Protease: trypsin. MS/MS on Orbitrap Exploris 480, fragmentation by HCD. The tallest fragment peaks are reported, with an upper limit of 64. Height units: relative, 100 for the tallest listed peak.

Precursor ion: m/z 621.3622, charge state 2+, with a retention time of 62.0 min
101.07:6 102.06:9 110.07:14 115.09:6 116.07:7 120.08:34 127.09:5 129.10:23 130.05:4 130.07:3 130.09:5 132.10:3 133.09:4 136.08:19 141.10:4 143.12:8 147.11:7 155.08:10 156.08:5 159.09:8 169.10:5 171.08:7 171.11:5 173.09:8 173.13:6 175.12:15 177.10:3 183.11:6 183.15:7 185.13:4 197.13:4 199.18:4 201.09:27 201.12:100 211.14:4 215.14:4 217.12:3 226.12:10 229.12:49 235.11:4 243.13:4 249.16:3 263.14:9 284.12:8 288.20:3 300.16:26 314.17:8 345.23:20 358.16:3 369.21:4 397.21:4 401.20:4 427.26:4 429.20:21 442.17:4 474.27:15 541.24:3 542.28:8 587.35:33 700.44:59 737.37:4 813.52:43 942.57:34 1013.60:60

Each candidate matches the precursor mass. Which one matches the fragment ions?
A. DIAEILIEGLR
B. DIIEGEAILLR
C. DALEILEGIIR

DIAEILIEGLR, listed as A. b and y ions matched in the spectrum: 13 for A, 4 for B and 9 for C.

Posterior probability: 0.99
Peak labels:
102.06  E immonium
143.12  int(GL-CO)
171.11  int(GL)
173.09  int(AE-CO)
175.12  y1
185.13  int(IA)
201.09  int(AE)
201.12  a2
215.14  int(EI-CO)
229.12  b2
243.13  int(EI)
288.20  y2
300.16  b3
314.17  int(IAE)
345.23  y3
401.20  a4
427.26  int(IAEI)
429.20  b4
474.27  y4
542.28  b5
587.35  y5
700.44  y6
813.52  y7
942.57  y8
1013.60  y9